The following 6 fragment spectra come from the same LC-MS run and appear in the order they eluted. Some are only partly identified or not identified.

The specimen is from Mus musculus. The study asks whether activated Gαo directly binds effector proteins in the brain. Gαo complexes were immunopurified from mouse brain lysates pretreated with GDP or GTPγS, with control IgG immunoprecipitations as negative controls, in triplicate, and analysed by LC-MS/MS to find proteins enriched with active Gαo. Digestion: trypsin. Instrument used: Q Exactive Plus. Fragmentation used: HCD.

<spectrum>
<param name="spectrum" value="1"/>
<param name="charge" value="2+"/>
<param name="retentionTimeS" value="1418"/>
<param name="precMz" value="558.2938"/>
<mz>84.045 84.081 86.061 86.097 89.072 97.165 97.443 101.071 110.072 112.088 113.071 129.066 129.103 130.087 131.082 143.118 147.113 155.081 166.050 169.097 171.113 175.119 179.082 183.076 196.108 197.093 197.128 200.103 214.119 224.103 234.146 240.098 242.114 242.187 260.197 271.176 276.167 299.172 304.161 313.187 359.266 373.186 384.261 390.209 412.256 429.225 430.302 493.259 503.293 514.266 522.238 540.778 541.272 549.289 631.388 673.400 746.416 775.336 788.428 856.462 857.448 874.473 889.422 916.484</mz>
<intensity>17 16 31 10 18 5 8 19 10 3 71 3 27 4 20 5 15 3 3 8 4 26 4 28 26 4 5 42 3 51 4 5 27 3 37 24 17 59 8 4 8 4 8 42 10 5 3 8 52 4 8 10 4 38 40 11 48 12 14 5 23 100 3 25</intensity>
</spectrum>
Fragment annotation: 175.119 (y1), 276.167 (y2), 390.209 (y3), 503.293 (y4), 631.388 (y5), 746.416 (y6), 874.473 (y7), 242.114 (b2), 373.186 (y3-NH3), 856.462 (y7-H2O), 857.448 (y7-NH3), 429.225 (y7-NH3 2+), 493.259 (y8-NH3 2+), 224.103 (b2-H2O), 86.061 (a1), 214.119 (a2), 549.289 (prec-H2O 2+), 242.187 (internal KL), 84.045 (imm. Q-NH3), 84.081 (imm. K-NH3), 86.097 (imm. L/I), 101.071 (imm. Q), 112.088 (imm. R-NH3)
First choice: [Acetyl]-AQQDKLNTR
Reliability: fairly high, 90%
Precursor error: -0.0 ppm; Taxon: Mus musculus

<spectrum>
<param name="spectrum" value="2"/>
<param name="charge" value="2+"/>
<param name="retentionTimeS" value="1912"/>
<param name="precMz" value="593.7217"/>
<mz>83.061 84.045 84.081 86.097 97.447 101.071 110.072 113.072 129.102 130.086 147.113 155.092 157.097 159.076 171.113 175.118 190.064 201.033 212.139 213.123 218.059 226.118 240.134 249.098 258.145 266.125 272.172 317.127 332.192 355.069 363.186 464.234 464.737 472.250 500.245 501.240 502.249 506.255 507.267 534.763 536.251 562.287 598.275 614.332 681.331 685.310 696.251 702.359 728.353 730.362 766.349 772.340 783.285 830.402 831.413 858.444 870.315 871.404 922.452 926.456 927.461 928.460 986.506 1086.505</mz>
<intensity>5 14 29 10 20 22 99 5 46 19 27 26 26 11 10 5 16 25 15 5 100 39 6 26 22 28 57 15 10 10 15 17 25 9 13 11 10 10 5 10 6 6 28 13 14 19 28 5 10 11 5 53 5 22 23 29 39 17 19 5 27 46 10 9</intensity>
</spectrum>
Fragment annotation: 175.118 (y1), 272.172 (y2), 696.251 (y5), 783.285 (y6), 870.315 (y7), 218.059 (b2), 317.127 (b3), 598.275 (y5-H3PO4), 685.310 (y6-H3PO4), 772.340 (y7-H3PO4), 871.404 (y8-H3PO4), 190.064 (a2)
First choice: GC[Carbamidomethyl]VSSPC[Carbamidomethyl]S[Phospho]PR
Reliability: high, 98%
Precursor error: -1.6 ppm; Taxon: Mus musculus

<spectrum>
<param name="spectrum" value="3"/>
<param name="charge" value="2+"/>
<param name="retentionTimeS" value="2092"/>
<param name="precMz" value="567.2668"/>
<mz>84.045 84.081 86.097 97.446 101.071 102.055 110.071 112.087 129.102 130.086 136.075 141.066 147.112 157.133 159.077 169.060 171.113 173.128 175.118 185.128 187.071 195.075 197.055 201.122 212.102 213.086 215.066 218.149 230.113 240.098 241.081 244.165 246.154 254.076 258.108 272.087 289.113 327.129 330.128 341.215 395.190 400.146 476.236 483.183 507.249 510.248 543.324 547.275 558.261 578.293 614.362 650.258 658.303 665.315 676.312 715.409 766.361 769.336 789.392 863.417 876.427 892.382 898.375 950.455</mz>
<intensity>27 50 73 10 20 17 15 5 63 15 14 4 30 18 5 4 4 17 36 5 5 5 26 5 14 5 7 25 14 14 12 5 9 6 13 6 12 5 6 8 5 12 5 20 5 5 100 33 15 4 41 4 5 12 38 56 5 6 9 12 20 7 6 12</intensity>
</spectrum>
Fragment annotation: 147.112 (y1), 218.149 (y2), 476.236 (y4), 547.275 (y5), 676.312 (y6), 789.392 (y7), 876.427 (y8), 258.108 (b2), 658.303 (b6), 129.102 (y1-H2O), 130.086 (y1-NH3), 201.122 (y2-NH3), 240.098 (b2-H2O), 241.081 (b2-NH3), 327.129 (b3-H2O), 769.336 (b7-H2O), 898.375 (b8-H2O), 101.071 (a1), 230.113 (a2), 558.261 (prec-H2O 2+), 330.128 (internal EAE), 84.045 (imm. E-H2O), 84.081 (imm. K-NH3), 86.097 (imm. L/I), 102.055 (imm. E)
First choice: QQ[Deamidated]SLEAEEAK
Reliability: low, 55%
Lower-ranked matches: Q[Deamidated]QSLEAEEAK (low, 45%)
Same sequence; the site is what is uncertain.
Taxon: Mus musculus

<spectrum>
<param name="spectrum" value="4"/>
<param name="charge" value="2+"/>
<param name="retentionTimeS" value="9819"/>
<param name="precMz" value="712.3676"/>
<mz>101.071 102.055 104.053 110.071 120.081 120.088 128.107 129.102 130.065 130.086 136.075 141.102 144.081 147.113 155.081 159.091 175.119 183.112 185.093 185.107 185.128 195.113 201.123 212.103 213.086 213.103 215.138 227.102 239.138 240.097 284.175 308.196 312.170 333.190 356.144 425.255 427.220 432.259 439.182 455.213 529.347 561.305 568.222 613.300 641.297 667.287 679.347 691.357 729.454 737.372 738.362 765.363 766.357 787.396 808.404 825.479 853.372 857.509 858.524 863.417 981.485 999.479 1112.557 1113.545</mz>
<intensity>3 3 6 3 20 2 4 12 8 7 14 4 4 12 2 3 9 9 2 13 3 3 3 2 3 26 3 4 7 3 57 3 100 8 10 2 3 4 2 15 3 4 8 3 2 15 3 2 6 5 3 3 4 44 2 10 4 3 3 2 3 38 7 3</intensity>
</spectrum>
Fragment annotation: 147.113 (y1), 333.190 (y2), 432.259 (y3), 561.305 (y4), 787.396 (y6), 999.479 (y8), 1112.557 (y9), 312.170 (b2), 425.255 (b3), 863.417 (b7), 129.102 (y1-H2O), 130.086 (y1-NH3), 284.175 (a2), 185.093 (internal PD-CO), 213.086 (internal PD), 227.102 (internal PE), 356.144 (internal PEE), 439.182 (internal PDPE), 455.213 (internal PEEV), 568.222 (internal PDPEE), 667.287 (internal PDPEEV), 102.055 (imm. E), 159.091 (imm. W)
First choice: [Delta:H(2)C(2)]-VWIPDPEEVWK
Reliability: fairly high, 85%
Precursor error: +1.6 ppm

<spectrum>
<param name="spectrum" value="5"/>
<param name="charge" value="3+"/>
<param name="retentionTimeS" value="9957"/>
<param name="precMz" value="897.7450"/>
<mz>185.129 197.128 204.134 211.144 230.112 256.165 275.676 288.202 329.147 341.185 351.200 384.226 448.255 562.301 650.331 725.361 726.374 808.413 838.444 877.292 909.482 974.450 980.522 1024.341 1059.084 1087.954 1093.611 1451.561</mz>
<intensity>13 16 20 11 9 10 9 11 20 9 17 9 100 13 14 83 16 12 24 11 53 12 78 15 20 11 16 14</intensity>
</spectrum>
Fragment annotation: 204.134 (y2), 351.200 (y3), 448.255 (y4), 562.301 (y5), 725.361 (y6), 838.444 (y7), 909.482 (y8), 980.522 (y9), 1093.611 (y10), 329.147 (b3), 974.450 (b8), 1451.561 (b12), 185.129 (internal LA), 256.165 (internal LAA)
First choice: VN[Deamidated]NVFDHFSDC[Carbamidomethyl]DFLAALYNPFGK
Reliability: low, 60%
Lower-ranked matches: VNN[Deamidated]VFDHFSDC[Carbamidomethyl]DFLAALYNPFGK (low, 40%)
Same sequence; the site is what is uncertain.
Taxon: Mus musculus

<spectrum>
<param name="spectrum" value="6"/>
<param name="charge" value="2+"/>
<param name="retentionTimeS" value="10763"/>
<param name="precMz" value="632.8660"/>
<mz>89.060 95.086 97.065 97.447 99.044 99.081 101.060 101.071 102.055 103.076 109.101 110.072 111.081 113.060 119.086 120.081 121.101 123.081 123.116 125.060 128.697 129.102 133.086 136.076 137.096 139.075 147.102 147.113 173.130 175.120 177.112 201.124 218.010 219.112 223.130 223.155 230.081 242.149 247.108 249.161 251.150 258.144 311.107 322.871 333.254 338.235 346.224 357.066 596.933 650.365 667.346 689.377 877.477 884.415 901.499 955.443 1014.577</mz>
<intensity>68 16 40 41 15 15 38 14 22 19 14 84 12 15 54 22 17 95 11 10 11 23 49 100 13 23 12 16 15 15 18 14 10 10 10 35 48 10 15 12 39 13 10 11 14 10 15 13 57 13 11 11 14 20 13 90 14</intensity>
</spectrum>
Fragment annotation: 147.113 (y1), 901.499 (y8), 1014.577 (y9), 251.150 (b2), 877.477 (b8), 129.102 (y1-H2O), 258.144 (y2-NH3), 346.224 (b3-H2O), 223.155 (a2), 101.071 (imm. Q), 102.055 (imm. E), 110.072 (imm. H)
First choice: HLLGVEDLLQK
Reliability: very low, 35%
Lower-ranked matches: LHLEINR[Deamidated]RGR (very low, 10%); LHLEINRR[Deamidated]GR (very low, 10%); LHLEIN[Deamidated]RRGR (very low, 5%)